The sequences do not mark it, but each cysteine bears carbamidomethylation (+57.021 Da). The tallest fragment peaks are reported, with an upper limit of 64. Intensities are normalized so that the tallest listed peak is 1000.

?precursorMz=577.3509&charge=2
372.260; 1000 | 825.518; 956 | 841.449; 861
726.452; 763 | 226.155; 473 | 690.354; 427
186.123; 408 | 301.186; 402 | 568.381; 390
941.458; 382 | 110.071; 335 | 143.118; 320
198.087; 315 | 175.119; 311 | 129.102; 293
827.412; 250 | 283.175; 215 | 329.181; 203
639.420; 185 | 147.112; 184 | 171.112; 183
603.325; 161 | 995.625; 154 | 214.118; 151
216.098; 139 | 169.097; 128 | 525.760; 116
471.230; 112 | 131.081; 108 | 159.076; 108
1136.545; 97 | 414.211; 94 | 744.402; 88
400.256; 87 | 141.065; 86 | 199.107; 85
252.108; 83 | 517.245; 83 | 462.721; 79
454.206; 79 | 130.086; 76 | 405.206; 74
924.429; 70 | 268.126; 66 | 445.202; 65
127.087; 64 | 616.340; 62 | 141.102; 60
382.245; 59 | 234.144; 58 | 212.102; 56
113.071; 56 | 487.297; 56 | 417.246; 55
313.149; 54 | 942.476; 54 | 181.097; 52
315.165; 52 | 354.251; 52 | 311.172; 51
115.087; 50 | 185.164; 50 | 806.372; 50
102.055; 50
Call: GTGIVSAPVPKK
P(correct): 99%
Alternative assignments: -
Mods: none; Theoretical neutral mass: 1152.6867 Da; Precursor mass error: +0.5 ppm; Bonds covered: 8 of 11; Taxon: Homo sapiens; Observed mass: 1152.687 Da
Ions assigned:
372.260; 1000 (y3) | 825.518; 956 (y8) | 841.449; 861 (none)
726.452; 763 (y7) | 226.155; 473 (none) | 690.354; 427 (none)
186.123; 408 (none) | 301.186; 402 (a4) | 568.381; 390 (y5)
941.458; 382 (none) | 110.071; 335 (none) | 143.118; 320 (none)
198.087; 315 (b3-H2O) | 175.119; 311 (none) | 129.102; 293 (y1-H2O)
827.412; 250 (none) | 283.175; 215 (none) | 329.181; 203 (b4)
639.420; 185 (y6) | 147.112; 184 (y1) | 171.112; 183 (none)
603.325; 161 (none) | 995.625; 154 (y10) | 214.118; 151 (none)
216.098; 139 (b3) | 169.097; 128 (none) | 525.760; 116 (none)
471.230; 112 (none) | 131.081; 108 (a2) | 159.076; 108 (b2)
1136.545; 97 (none) | 414.211; 94 (none) | 744.402; 88 (none)
400.256; 87 (none) | 141.065; 86 (b2-H2O) | 199.107; 85 (none)
252.108; 83 (none) | 517.245; 83 (none) | 462.721; 79 (none)
454.206; 79 (none) | 130.086; 76 (y1-NH3) | 405.206; 74 (none)
924.429; 70 (none) | 268.126; 66 (none) | 445.202; 65 (none)
127.087; 64 (none) | 616.340; 62 (none) | 141.102; 60 (none)
382.245; 59 (none) | 234.144; 58 (none) | 212.102; 56 (none)
113.071; 56 (none) | 487.297; 56 (none) | 417.246; 55 (none)
313.149; 54 (none) | 942.476; 54 (none) | 181.097; 52 (none)
315.165; 52 (none) | 354.251; 52 (y3-H2O) | 311.172; 51 (b4-H2O)
115.087; 50 (none) | 185.164; 50 (none) | 806.372; 50 (none)
102.055; 50 (none)

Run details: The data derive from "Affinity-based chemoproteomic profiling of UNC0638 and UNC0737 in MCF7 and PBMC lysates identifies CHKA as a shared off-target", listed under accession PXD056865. The sample originates from Homo sapiens. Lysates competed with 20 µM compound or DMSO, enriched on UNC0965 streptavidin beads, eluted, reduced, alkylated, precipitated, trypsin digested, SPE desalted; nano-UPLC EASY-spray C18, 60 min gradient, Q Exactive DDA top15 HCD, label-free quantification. Recorded for this sample: strain: peripheral blood mononuclear cells; material: whole cell lysate; extract: affinity pull-down on immobilised UNC0965 (biotinylated UNC0638). Enzyme: trypsin. MS used: Q Exactive. Multiply charged fragments may be listed at their singly charged m/z, since the data were charge-deconvoluted.